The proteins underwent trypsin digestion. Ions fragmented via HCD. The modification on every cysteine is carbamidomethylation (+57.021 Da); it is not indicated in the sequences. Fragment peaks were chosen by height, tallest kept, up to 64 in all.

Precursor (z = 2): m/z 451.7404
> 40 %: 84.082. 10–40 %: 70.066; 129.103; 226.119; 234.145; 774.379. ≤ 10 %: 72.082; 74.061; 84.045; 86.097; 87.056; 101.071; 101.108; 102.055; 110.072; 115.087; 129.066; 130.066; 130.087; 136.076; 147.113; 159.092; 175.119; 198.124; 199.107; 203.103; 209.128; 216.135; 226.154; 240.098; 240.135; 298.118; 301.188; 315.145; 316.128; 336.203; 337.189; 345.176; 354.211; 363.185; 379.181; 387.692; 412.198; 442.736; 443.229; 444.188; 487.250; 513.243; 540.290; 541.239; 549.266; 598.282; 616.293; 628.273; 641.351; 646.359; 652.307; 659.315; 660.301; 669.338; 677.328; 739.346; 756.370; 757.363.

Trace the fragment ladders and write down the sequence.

At charge 2+, a precursor m/z of 451.7404 gives a neutral mass of 901.466 Da.

y series from the C-terminal end, starting value H2O + H+ (19.018):
y1 147.113: +128.095 = K
y2 234.145: +87.032 = S
y3 363.185: +129.040 = E
y4 549.266: +186.081 = W
y5 677.328: +128.062 = Q
y6 774.379: +97.051 = P
From the final y ion to the whole peptide (MH+): 128.09 = K

b series | from N-terminus | start H+ (1.007):
b2 226.154: +225.147 = possibly K + P (order not shown)
b3 354.211: +128.057 = Q
b4 540.290: +186.079 = W
b5 669.338: +129.048 = E
b6 756.370: +87.032 = S
Last b ion to MH+ minus water: 128.09 = K

Match = KPQWESK, mass (calc.) = 901.466 Da.

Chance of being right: 99%
Ions assigned: 70.066 (imm P), 84.045 (imm E-H2O), 84.082 (imm K-NH3), 101.071 (imm Q), 101.108 (a1), 102.055 (imm E), 129.103 (y1-H2O), 130.087 (y1-NH3), 147.113 (y1), 159.092 (imm W), 198.124 (internal PQ-CO), 209.128 (b2-NH3), 216.135 (y2-H2O), 226.119 (internal PQ), 226.154 (b2), 234.145 (y2), 298.118 (internal WE-H2O), 315.145 (internal QW), 316.128 (internal WE), 336.203 (b3-H2O), 337.189 (b3-NH3), 345.176 (y3-H2O), 354.211 (b3), 363.185 (y3), 379.181 (y6-NH3++), 387.692 (y6++), 412.198 (internal PQW), 442.736 (parent-H2O++), 443.229 (parent-NH3++), 444.188 (internal QWE), 540.290 (b4), 541.239 (internal PQWE), 549.266 (y4), 628.273 (internal PQWES), 652.307 (b5-NH3), 659.315 (y5-H2O), 660.301 (y5-NH3), 669.338 (b5), 677.328 (y5), 739.346 (b6-NH3), 756.370 (b6), 757.363 (y6-NH3), 774.379 (y6)